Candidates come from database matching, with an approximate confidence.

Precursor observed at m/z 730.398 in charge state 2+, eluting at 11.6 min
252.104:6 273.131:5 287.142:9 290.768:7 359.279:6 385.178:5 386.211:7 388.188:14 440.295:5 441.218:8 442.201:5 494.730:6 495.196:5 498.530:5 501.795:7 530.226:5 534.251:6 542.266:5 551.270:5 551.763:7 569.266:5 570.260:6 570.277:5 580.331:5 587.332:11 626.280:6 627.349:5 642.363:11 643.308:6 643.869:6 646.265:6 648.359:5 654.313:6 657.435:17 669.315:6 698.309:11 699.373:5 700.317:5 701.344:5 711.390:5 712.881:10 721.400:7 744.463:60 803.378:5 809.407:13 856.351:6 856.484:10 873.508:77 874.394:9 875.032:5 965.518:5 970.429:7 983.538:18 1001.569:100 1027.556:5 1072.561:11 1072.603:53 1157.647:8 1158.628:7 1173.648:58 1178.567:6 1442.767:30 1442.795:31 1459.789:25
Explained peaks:
y6 657.435
y7 +S 744.463
y8 +E 873.508
y9 +Q 1001.569
y10 +A 1072.603
y11 +T 1173.648
y11^2 587.332
b3 +TGQ 287.142
b4 +T 388.188
b9 874.394
y8-NH3 856.484
y12-H2O^2 642.363
b5-H2O 441.218
b5-NH3 442.201
b6-H2O 569.266
b6-NH3 570.260
b7-H2O 698.309
b10-H2O 970.429
precursor-H2O^2 721.400
precursor 1459.789
Leading candidate: TGQTAQESANLLVK
Chance of being right: 0.99
Formula: C61H106N18O23
Theoretical neutral mass: 1458.7678 Da
Bond coverage: 7 of 13
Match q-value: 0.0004
Precursor neutral mass: 1458.781 Da

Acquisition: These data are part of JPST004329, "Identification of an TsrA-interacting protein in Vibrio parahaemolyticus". Experimental condition: organism: Vibrio parahaemolyticus; strain: RIMD2210633. The protease used was trypsin.